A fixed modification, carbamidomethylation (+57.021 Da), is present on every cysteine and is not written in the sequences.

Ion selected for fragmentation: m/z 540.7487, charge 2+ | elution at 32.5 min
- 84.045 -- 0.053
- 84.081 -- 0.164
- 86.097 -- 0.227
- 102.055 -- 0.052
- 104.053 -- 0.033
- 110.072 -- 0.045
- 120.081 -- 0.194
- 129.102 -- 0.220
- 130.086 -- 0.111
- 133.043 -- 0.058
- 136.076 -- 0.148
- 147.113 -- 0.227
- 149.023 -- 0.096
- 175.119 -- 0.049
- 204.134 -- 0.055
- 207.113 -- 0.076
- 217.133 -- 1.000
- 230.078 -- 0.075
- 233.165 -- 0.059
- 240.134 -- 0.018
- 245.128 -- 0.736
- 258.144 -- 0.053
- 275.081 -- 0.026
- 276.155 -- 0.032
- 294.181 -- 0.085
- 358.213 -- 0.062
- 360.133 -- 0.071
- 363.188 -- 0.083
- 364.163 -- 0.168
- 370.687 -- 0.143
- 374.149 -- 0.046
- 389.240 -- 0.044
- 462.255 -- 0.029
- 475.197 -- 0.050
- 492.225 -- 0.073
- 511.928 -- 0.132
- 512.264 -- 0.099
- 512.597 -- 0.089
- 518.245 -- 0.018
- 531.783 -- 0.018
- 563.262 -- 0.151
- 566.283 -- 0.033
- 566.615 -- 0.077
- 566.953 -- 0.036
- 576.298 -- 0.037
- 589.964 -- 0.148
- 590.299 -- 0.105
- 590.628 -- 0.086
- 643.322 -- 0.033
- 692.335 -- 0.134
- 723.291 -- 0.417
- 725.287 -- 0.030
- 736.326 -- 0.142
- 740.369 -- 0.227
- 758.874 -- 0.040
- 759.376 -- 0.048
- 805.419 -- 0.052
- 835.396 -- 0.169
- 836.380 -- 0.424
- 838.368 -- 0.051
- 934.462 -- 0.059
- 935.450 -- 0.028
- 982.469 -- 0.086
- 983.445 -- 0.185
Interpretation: PFICAQCGK
Estimated confidence: very likely
Calculated monoisotopic mass: 1079.4892 Da
Precursor mass error: -5.9 ppm
Intensity explained: 60%
Backbone bonds with an ion: 8 of 8
Protein: Zinc finger protein 691 (ZNF691, Q5VV52)
Order not fixed by the main ion series: none
Ions assigned:
- 84.045 -- 0.053 "immonium Q-NH3"
- 84.081 -- 0.164 "immonium K-NH3"
- 86.097 -- 0.227 "immonium L/I"
- 102.055 -- 0.052 "n/a"
- 104.053 -- 0.033 "n/a"
- 110.072 -- 0.045 "n/a"
- 120.081 -- 0.194 "immonium F"
- 129.102 -- 0.220 "y1-H2O"
- 130.086 -- 0.111 "y1-NH3"
- 133.043 -- 0.058 "immonium C(cam)"
- 136.076 -- 0.148 "n/a"
- 147.113 -- 0.227 "y1"
- 149.023 -- 0.096 "n/a"
- 175.119 -- 0.049 "n/a"
- 204.134 -- 0.055 "y2"
- 207.113 -- 0.076 "n/a"
- 217.133 -- 1.000 "a2"
- 230.078 -- 0.075 "n/a"
- 233.165 -- 0.059 "n/a"
- 240.134 -- 0.018 "n/a"
- 245.128 -- 0.736 "b2"
- 258.144 -- 0.053 "n/a"
- 275.081 -- 0.026 "n/a"
- 276.155 -- 0.032 "n/a"
- 294.181 -- 0.085 "n/a"
- 358.213 -- 0.062 "b3"
- 360.133 -- 0.071 "int. CAQ"
- 363.188 -- 0.083 "n/a"
- 364.163 -- 0.168 "y3"
- 370.687 -- 0.143 "n/a"
- 374.149 -- 0.046 "n/a"
- 389.240 -- 0.044 "n/a"
- 462.255 -- 0.029 "n/a"
- 475.197 -- 0.050 "y4-NH3"
- 492.225 -- 0.073 "y4"
- 511.928 -- 0.132 "n/a"
- 512.264 -- 0.099 "n/a"
- 512.597 -- 0.089 "n/a"
- 518.245 -- 0.018 "b4"
- 531.783 -- 0.018 "n/a"
- 563.262 -- 0.151 "y5"
- 566.283 -- 0.033 "n/a"
- 566.615 -- 0.077 "n/a"
- 566.953 -- 0.036 "n/a"
- 576.298 -- 0.037 "n/a"
- 589.964 -- 0.148 "n/a"
- 590.299 -- 0.105 "n/a"
- 590.628 -- 0.086 "n/a"
- 643.322 -- 0.033 "n/a"
- 692.335 -- 0.134 "n/a"
- 723.291 -- 0.417 "y6"
- 725.287 -- 0.030 "n/a"
- 736.326 -- 0.142 "n/a"
- 740.369 -- 0.227 "n/a"
- 758.874 -- 0.040 "n/a"
- 759.376 -- 0.048 "n/a"
- 805.419 -- 0.052 "n/a"
- 835.396 -- 0.169 "n/a"
- 836.380 -- 0.424 "y7"
- 838.368 -- 0.051 "n/a"
- 934.462 -- 0.059 "n/a"
- 935.450 -- 0.028 "n/a"
- 982.469 -- 0.086 "n/a"
- 983.445 -- 0.185 "y8"

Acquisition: In terms of species, the sample is from Homo sapiens. Experimental condition: strain: U2OS; treatment: untreated; time: 0 h; extract: His10-SUMO-2 conjugate purification (denaturing). The digest was prepared with trypsin. The fragments were produced by HCD.